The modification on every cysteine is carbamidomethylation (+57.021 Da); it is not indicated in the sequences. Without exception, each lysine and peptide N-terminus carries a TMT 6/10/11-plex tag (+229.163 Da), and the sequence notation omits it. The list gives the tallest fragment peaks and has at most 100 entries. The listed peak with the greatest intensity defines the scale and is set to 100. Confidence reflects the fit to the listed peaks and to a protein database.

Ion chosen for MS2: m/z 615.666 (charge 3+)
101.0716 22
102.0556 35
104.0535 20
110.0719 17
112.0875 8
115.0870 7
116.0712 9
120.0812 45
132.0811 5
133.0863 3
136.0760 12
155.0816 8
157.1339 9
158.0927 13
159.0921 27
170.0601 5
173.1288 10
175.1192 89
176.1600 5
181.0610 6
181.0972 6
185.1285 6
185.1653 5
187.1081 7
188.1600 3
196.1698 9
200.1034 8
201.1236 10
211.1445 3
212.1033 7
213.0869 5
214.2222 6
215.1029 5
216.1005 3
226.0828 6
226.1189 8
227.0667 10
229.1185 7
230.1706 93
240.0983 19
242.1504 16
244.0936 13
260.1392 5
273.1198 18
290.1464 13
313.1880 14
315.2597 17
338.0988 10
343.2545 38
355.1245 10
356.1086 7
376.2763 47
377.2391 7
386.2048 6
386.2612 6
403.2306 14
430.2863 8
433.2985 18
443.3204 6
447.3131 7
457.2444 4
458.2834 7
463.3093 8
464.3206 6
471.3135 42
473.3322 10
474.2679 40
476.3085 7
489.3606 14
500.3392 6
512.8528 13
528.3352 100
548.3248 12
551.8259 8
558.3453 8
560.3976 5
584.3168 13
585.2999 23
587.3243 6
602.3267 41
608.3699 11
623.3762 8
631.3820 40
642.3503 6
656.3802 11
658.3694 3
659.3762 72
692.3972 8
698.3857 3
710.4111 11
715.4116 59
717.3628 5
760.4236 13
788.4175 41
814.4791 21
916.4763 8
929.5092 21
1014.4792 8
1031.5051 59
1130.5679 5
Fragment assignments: 175.1192 is y1 | 290.1464 is y2 | 403.2306 is y3 | 474.2679 is y4 | 602.3267 is y5 | 715.4116 is y6 | 814.4791 is y7 | 929.5092 is y8 | 343.2545 is b1 | 471.3135 is b2 | 528.3352 is b3 | 659.3762 is b4 | 788.4175 is b5 | 916.4763 is b6 | 1031.5051 is b7 | 1130.5679 is b8 | 158.0927 is y1-NH3 | 273.1198 is y2-NH3 | 386.2048 is y3-NH3 | 457.2444 is y4-NH3 | 584.3168 is y5-H2O | 585.2999 is y5-NH3 | 698.3857 is y6-NH3 | 642.3503 is b4-NH3 | 1014.4792 is b7-NH3 | 315.2597 is a1 | 443.3204 is a2 | 500.3392 is a3 | 631.3820 is a4 | 760.4236 is a5 | 157.1339 is int(AI-CO) | 185.1285 is int(AI) | 187.1081 is int(DV-CO) | 200.1034 is int(QA) | 201.1236 is int(ID-CO) | 215.1029 is int(DV) | 216.1005 is int(QD-CO) | 229.1185 is int(ID) | 242.1504 is int(LQ) | 244.0936 is int(QD) | 313.1880 is int(LQA) | 101.0716 is Q immonium | 102.0556 is E immonium | 104.0535 is M immonium | 112.0875 is R-NH3 immonium | 230.1706 is cleaved tag
Candidate sequences: {"LQGMEQDVLQAIDR": "almost certain"}
Molecular formula: C75[13C]4H134N21[15N]O26S
Intensity explained: 68%
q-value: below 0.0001
Neutral mass: 1843.976 Da

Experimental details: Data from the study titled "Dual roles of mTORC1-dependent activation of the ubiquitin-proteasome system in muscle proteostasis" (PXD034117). The sample material stems from Mus musculus. Conditions of this sample: material: skeletal muscle. The protease used was trypsin. The mass spectrometer used for acquisition was Q Exactive HF.